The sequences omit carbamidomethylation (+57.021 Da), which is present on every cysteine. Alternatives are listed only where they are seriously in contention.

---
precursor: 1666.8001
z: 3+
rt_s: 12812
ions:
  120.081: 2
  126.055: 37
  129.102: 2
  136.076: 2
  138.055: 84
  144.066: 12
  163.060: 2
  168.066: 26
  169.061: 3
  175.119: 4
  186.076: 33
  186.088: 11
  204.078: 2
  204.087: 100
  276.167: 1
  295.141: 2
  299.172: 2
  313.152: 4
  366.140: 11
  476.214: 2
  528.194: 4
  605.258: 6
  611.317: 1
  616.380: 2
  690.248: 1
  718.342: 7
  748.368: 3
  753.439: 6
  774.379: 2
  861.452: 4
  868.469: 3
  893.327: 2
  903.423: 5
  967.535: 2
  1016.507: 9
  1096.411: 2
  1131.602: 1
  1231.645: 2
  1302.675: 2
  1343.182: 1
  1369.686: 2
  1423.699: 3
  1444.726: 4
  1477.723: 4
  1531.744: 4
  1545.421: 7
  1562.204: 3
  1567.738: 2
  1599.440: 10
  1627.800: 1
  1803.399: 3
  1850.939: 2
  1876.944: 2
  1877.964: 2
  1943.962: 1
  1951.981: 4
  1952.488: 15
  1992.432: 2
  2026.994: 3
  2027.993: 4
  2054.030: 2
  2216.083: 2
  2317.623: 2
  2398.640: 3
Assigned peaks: none made
Assignment: not identified
Measured neutral mass: 4997.378 Da

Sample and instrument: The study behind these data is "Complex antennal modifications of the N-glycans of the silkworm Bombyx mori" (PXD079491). Sample: Bombyx mori. Experimental condition: extract: HILIC glycopeptide enrichment, trypsin in-solution digest. For digestion, trypsin was used. Note that the data were acquired on Q Exactive HF with HCD fragmentation.